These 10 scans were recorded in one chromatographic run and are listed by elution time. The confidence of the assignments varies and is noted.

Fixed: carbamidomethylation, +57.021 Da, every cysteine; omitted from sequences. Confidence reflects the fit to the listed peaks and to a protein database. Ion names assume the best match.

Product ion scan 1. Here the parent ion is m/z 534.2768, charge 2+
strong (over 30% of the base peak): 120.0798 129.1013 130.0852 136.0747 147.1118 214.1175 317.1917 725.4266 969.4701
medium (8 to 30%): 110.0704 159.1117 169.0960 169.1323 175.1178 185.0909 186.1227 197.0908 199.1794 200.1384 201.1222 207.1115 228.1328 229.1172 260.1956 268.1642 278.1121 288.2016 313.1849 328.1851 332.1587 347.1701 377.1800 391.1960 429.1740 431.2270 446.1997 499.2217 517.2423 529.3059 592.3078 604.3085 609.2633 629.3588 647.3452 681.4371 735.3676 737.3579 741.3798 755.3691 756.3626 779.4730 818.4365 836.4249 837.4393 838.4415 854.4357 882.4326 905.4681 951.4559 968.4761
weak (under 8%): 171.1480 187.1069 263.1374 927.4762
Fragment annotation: 147.1118 [y1+ +K] | 592.3078 [y4+ +NLW[+31.9898]] | 755.3691 [y5+ +Y] | 854.4357 [y6+ +V] | 968.4761 [y7+ +N] | 214.1175 [b2+ +VN] | 313.1849 [b3+ +V] | 129.1013 [y1-H2O+] | 130.0852 [y1-NH3+] | 347.1701 [y2-H2O+] | 951.4559 [y7-NH3+] | 197.0908 [b2-NH3+] | 186.1227 [a2+] | 377.1800 [internal NVY] | 391.1960 [internal YNL] | 446.1997 [internal NLW[+31.9898]] | 609.2633 [internal YNLW[+31.9898]] | 136.0747 [imm. Y]
Interpretation: VNVYNLW[+31.9898]K
Conf.: fairly high
Measured neutral mass: 1066.539 Da; Order not fixed by the main ion series: N5-W7

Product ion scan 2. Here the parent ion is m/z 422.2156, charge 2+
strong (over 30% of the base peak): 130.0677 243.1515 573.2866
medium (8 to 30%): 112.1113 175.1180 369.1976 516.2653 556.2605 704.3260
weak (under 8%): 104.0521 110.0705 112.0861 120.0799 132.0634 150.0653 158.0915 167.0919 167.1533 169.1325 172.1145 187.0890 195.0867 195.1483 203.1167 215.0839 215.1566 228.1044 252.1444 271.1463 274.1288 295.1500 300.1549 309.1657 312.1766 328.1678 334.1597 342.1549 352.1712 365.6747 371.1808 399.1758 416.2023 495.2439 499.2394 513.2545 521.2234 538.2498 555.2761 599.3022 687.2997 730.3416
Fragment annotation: 175.1180 [y1+ +R] | 312.1766 [y2+ +H] | 369.1976 [y3+ +G] | 516.2653 [y4+ +F] | 573.2866 [y5+ +G] | 704.3260 [y6+ +M] | 271.1463 [b2+ +[+26.0157]-LM] | 328.1678 [b3+ +G] | 158.0915 [y1-NH3+] | 295.1500 [y2-NH3+] | 352.1712 [y3-NH3+] | 499.2394 [y4-NH3+] | 556.2605 [y5-NH3+] | 687.2997 [y6-NH3+] | 112.1113 [a1+] | 243.1515 [a2+] | 167.0919 [internal GH-CO] | 195.0867 [internal GH] | 342.1549 [internal FGH] | 399.1758 [internal GFGH] | 104.0521 [imm. M] | 110.0705 [imm. H] | 112.0861 [imm. R-NH3] | 120.0799 [imm. F]
Interpretation: [+26.0157]-LMGFGHR
Conf.: fairly high
Measured neutral mass: 842.417 Da; Order not fixed by the main ion series: none

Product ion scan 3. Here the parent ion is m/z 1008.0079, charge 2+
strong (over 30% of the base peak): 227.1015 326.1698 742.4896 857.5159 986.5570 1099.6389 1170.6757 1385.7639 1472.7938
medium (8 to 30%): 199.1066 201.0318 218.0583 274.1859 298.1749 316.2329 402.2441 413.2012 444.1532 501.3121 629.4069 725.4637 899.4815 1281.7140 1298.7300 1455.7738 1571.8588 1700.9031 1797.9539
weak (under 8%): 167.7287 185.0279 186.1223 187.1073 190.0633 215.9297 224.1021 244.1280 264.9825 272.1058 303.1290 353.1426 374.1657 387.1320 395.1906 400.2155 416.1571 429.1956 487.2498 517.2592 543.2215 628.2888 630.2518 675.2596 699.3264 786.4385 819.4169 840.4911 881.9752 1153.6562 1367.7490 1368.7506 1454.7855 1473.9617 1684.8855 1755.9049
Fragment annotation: 274.1859 [y2+ +AR[+28.0313]] | 402.2441 [y3+ +Q] | 501.3121 [y4+ +V] | 629.4069 [y5+ +K] | 742.4896 [y6+ +L] | 857.5159 [y7+ +D] | 986.5570 [y8+ +E] | 1099.6389 [y9+ +L] | 1170.6757 [y10+ +A] | 1298.7300 [y11+ +Q] | 1385.7639 [y12+ +S] | 1472.7938 [y13+ +S] | 1571.8588 [y14+ +V] | 786.4385 [y14++] | 1700.9031 [y15+ +E] | 1797.9539 [y16+ +P] | 899.4815 [y16++] | 218.0583 [b2+ +GC] | 444.1532 [b4+ +PE] | 543.2215 [b5+ +V] | 630.2518 [b6+ +S] | 186.1223 [y1-NH3+] | 725.4637 [y6-NH3+] | 840.4911 [y7-NH3+] | 1153.6562 [y10-NH3+] | 1281.7140 [y11-NH3+] | 1367.7490 [y12-H2O+] | 1368.7506 [y12-NH3+] | 1454.7855 [y13-H2O+] | 1455.7738 [y13-NH3+] | 190.0633 [a2+] | 416.1571 [a4+] | 187.1073 [internal VS] | 199.1066 [internal PE-CO] | 227.1015 [internal PE] | 303.1290 [internal SSQ] | 326.1698 [internal PEV] | 374.1657 [internal SSQA] | 387.1320 [internal CPE] | 400.2155 [internal SQAL] | 413.2012 [internal PEVS] | 429.1956 [internal ALED] | 628.2888 [internal PEVSSQ]
Interpretation: GCPEVSSQALEDLKVQAR[+28.0313]
Conf.: fairly high
Measured neutral mass: 2014.001 Da; Order not fixed by the main ion series: G1-C2, A17-R18

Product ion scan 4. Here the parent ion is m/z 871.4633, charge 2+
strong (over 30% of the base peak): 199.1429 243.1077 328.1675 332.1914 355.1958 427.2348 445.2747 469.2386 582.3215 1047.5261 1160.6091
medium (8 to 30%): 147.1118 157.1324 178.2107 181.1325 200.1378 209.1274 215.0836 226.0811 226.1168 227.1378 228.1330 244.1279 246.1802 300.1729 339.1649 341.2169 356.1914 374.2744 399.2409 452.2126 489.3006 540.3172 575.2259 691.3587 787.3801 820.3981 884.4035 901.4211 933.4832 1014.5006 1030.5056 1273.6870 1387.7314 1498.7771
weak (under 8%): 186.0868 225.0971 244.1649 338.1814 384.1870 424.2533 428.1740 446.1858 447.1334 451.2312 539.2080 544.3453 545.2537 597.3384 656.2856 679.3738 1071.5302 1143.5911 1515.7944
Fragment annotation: 147.1118 [y1+ +K] | 246.1802 [y2+ +V] | 374.2744 [y3+ +K] | 489.3006 [y4+ +D] | 691.3587 [y6+ +SD] | 820.3981 [y7+ +E] | 933.4832 [y8+ +I] | 1047.5261 [y9+ +N] | 1160.6091 [y10+ +I] | 1273.6870 [y11+ +L] | 1387.7314 [y12+ +N] | 1515.7944 [y13+ +Q] | 227.1378 [b2+ +[+42.0106]-AI] | 355.1958 [b3+ +Q] | 469.2386 [b4+ +N] | 582.3215 [b5+ +L] | 1030.5056 [y9-NH3+] | 1143.5911 [y10-NH3+] | 1498.7771 [y13-NH3+] | 209.1274 [b2-H2O+] | 451.2312 [b4-H2O+] | 452.2126 [b4-NH3+] | 199.1429 [a2+] | 200.1378 [internal NL-CO] | 228.1330 [internal NL] | 243.1077 [internal QN] | 244.1279 [internal DK] | 341.2169 [internal NLI] | 356.1914 [internal IQN] | 446.1858 [internal SDDK] | 447.1334 [internal ESDD]
Interpretation: [+42.0106]-AIQNLINIESDDKVK
Conf.: fairly high
Measured neutral mass: 1740.912 Da; Order not fixed by the main ion series: A1-I2, S10-D11

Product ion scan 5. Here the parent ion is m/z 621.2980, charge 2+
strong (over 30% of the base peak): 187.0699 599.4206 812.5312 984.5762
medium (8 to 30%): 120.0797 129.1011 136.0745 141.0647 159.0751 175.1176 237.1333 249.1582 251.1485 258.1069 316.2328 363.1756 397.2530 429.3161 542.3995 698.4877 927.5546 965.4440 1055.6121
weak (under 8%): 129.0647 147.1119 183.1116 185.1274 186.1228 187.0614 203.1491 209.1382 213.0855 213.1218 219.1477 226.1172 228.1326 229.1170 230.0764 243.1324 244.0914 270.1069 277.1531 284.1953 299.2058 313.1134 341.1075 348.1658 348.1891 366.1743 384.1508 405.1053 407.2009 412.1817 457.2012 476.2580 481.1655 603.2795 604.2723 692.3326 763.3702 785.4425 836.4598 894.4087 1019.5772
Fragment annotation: 175.1176 [y1+ +R] | 692.3326 [y5+] | 763.3702 [y6+ +A] | 894.4087 [y7+ +M] | 965.4440 [y8+ +A] | 277.1531 [b2+ +YL] | 348.1891 [b3+ +A] | 603.2795 [y4-H2O+] | 604.2723 [y4-NH3+] | 249.1582 [a2+] | 136.0745 [imm. Y]
Interpretation: YLAMAAW[+31.9898]LDR
Conf.: low
Measured neutral mass: 1240.581 Da

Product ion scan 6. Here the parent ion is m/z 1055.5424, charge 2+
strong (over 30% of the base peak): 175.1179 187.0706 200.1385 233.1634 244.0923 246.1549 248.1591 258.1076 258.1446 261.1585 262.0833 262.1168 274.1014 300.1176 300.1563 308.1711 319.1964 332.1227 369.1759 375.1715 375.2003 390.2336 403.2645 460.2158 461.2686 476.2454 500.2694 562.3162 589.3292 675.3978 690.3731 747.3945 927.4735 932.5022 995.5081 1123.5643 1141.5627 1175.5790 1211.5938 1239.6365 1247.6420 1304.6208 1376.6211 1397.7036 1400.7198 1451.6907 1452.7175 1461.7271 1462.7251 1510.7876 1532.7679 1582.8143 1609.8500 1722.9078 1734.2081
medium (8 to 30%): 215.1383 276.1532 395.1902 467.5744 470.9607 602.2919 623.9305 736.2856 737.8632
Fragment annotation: 248.1591 [y2+ +TK] | 319.1964 [y3+ +A] | 390.2336 [y4+ +A] | 461.2686 [y5+ +A] | 562.3162 [y6+ +T] | 675.3978 [y7+ +L] | 1247.6420 [y12+] | 261.1585 [b2+ +IF] | 375.2003 [b3+ +N] | 233.1634 [a2+]
Interpretation: IFNLM[+15.9949]NIDTQEVLTAAATK via the M+1 peak
Conf.: high
Measured neutral mass: 2109.070 Da (M+1 peak); Order not fixed by the main ion series: I1-F2, L4-I7, D8-V12, T18-K19

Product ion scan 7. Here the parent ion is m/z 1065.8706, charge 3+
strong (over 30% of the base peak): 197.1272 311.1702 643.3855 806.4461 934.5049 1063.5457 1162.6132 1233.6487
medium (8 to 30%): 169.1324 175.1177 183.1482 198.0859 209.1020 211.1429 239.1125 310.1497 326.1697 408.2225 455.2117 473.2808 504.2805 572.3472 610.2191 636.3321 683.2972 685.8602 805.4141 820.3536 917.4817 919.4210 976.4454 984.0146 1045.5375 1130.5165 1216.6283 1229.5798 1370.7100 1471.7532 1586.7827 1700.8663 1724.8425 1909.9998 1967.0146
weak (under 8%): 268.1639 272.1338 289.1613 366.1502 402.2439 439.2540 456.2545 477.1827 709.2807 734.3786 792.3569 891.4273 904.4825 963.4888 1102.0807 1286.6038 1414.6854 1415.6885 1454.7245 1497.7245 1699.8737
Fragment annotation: 175.1177 [y1+ +R] | 289.1613 [y2+ +N] | 402.2439 [y3+ +L] | 473.2808 [y4+ +A] | 572.3472 [y5+ +V] | 643.3855 [y6+ +A] | 806.4461 [y7+ +Y] | 934.5049 [y8+ +Q] | 1063.5457 [y9+ +E] | 1162.6132 [y10+ +V] | 1233.6487 [y11+ +A] | 1370.7100 [y12+ +H] | 685.8602 [y12++] | 1471.7532 [y13+ +T] | 1586.7827 [y14+ +D] | 1699.8737 [y15+ +I] | 1909.9998 [y17+ +PL] | 1967.0146 [y18+ +G] | 984.0146 [y18++] | 1102.0807 [y20++ +HV] | 197.1272 [b2+ +[+26.0157]-IG] | 311.1702 [b3+ +N] | 408.2225 [b4+ +P] | 636.3321 [b6+ +LD] | 1130.5165 [b10+] | 1229.5798 [b11+ +V] | 1286.6038 [b12+ +G] | 805.4141 [b15++ +PLI] | 1724.8425 [b16+ +D] | 272.1338 [y2-NH3+] | 456.2545 [y4-NH3+] | 917.4817 [y8-NH3+] | 1045.5375 [y9-H2O+] | 1216.6283 [y11-NH3+] | 1454.7245 [y13-NH3+] | 504.2805 [b5-NH3+] | 169.1324 [a2+] | 183.1482 [internal PL-CO] | 209.1020 [internal HA] | 211.1429 [internal PL] | 239.1125 [internal TH] | 268.1639 [internal GPL] | 310.1497 [internal THA] | 326.1697 [internal PLD] | 366.1502 [internal NNH] | 439.2540 [internal PLID] | 455.2117 [internal PLDE] | 683.2972 [internal PLDENN] | 1700.8663 [y15+ iso1]
Interpretation: [+26.0157]-IGNPLDENNHVGPLIDTHAVEQYAVALNR
Conf.: fairly high
Measured neutral mass: 3194.590 Da; Order not fixed by the main ion series: I1-G2, L5-D6, E7-N9, P13-L14

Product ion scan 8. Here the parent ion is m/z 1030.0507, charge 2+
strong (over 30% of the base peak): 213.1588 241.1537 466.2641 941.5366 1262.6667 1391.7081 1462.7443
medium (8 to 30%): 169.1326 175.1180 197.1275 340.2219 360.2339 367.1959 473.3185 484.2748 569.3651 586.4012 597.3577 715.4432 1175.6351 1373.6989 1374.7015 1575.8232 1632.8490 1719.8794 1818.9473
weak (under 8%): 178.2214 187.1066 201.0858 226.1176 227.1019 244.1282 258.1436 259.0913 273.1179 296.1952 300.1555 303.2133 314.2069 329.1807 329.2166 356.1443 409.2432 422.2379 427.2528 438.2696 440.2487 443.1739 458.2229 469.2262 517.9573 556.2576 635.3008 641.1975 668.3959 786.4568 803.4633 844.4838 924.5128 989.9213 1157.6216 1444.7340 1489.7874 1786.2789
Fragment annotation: 175.1180 [y1+ +R] | 303.2133 [y2+ +K] | 360.2339 [y3+ +G] | 473.3185 [y4+ +I] | 586.4012 [y5+ +I] | 715.4432 [y6+ +E] | 844.4838 [y7+ +E] | 941.5366 [y8+ +P] | 1175.6351 [y10+ +FS] | 1262.6667 [y11+ +S] | 1391.7081 [y12+ +E] | 1462.7443 [y13+ +A] | 1575.8232 [y14+ +I] | 1632.8490 [y15+ +G] | 1719.8794 [y16+ +S] | 1818.9473 [y17+ +V] | 241.1537 [b2+ +[+26.0157]-TI] | 340.2219 [b3+ +V] | 427.2528 [b4+ +S] | 484.2748 [b5+ +G] | 597.3577 [b6+ +I] | 668.3959 [b7+ +A] | 924.5128 [y8-NH3+] | 1157.6216 [y10-H2O+] | 1373.6989 [y12-H2O+] | 1444.7340 [y13-H2O+] | 409.2432 [b4-H2O+] | 466.2641 [b5-H2O+] | 213.1588 [a2+] | 569.3651 [a6+] | 187.1066 [internal VS] | 201.0858 [internal AE] | 226.1176 [internal VSG-H2O] | 227.1019 [internal PE] | 244.1282 [internal VSG] | 258.1436 [internal SGI] | 259.0913 [internal EE] | 329.1807 [internal SGIA] | 356.1443 [internal PEE] | 443.1739 [internal SPEE] | 469.2262 [internal PEEI] | 1374.7015 [y12-H2O+ iso1]
Interpretation: [+26.0157]-TIVSGIAESFSPEEIIGKR
Conf.: fairly high
Measured neutral mass: 2058.087 Da; Order not fixed by the main ion series: T1-I2, F10-S11

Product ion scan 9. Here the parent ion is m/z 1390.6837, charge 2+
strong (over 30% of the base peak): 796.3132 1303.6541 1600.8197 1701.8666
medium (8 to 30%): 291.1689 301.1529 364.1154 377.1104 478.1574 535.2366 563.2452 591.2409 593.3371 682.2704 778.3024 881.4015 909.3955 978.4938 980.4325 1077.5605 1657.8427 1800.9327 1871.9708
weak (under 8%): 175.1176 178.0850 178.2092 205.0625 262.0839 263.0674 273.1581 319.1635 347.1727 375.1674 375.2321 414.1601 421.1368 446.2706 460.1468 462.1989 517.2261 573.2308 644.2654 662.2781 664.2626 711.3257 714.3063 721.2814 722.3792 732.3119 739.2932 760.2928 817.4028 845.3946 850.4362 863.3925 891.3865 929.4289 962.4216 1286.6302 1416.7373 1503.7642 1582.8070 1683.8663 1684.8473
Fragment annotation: 175.1176 [y1+ +R] | 375.2321 [y3+ +SL] | 446.2706 [y4+ +A] | 593.3371 [y5+ +F] | 722.3792 [y6+ +E] | 850.4362 [y7+ +Q] | 978.4938 [y8+ +Q] | 1077.5605 [y9+ +V] | 1303.6541 [y11+ +PE] | 1416.7373 [y12+ +I] | 1503.7642 [y13+ +S] | 1600.8197 [y14+ +P] | 1701.8666 [y15+ +T] | 1800.9327 [y16+ +V] | 1871.9708 [y17+ +A] | 319.1635 [b2+ +[+42.0106]-YI] | 535.2366 [b4+ +TD] | 682.2704 [b5+ +M[+15.9949]] | 739.2932 [b6+ +G] | 796.3132 [b7+ +G] | 909.3955 [b8+ +I] | 980.4325 [b9+ +A] | 1286.6302 [y11-NH3+] | 1582.8070 [y14-H2O+] | 1683.8663 [y15-H2O+] | 1684.8473 [y15-NH3+] | 301.1529 [b2-H2O+] | 517.2261 [b4-H2O+] | 664.2626 [b5-H2O+] | 721.2814 [b6-H2O+] | 732.3119 [b7-CH4SO+] | 778.3024 [b7-H2O+] | 845.3946 [b8-CH4SO+] | 891.3865 [b8-H2O+] | 962.4216 [b9-H2O+] | 178.0850 [a1+] | 291.1689 [a2+] | 881.4015 [a8+] | 205.0625 [internal M[+15.9949]G] | 262.0839 [internal M[+15.9949]GG] | 263.0674 [internal DM[+15.9949]] | 364.1154 [internal TDM[+15.9949]] | 375.1674 [internal M[+15.9949]GGI] | 377.1104 [internal DM[+15.9949]GG] | 421.1368 [internal TDM[+15.9949]G] | 711.3257 [internal PEVQQE]
Interpretation: [+42.0106]-YITDM[+15.9949]GGIAVTPSIPEVQQEFASLR
Conf.: fairly high
Measured neutral mass: 2779.353 Da; Order not fixed by the main ion series: Y1-I2, T3-D4, P15-E16, S23-L24

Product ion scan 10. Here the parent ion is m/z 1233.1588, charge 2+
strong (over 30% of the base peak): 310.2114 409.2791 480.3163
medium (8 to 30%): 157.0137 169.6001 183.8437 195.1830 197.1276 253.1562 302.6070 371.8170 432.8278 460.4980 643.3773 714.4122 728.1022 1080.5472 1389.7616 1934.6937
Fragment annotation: 1080.5472 [y10+] | 1389.7616 [y13+ +PVL] | 197.1276 [b2+ +[+26.0157]-IG] | 310.2114 [b3+ +I] | 409.2791 [b4+ +V] | 480.3163 [b5+ +A] | 643.3773 [b6+ +Y] | 714.4122 [b7+ +A]
Interpretation: [+26.0157]-IGIVAYAGSAFPVLPITSDYSVAK
Conf.: low
Measured neutral mass: 2464.303 Da

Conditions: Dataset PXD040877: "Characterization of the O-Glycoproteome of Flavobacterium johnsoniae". Sample species: Flavobacterium johnsoniae UW101. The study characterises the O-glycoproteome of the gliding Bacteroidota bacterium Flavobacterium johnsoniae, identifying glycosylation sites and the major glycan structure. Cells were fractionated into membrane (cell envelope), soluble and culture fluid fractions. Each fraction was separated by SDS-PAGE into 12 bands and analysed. The protease here was trypsin. Spectra were acquired on Orbitrap Fusion Lumos.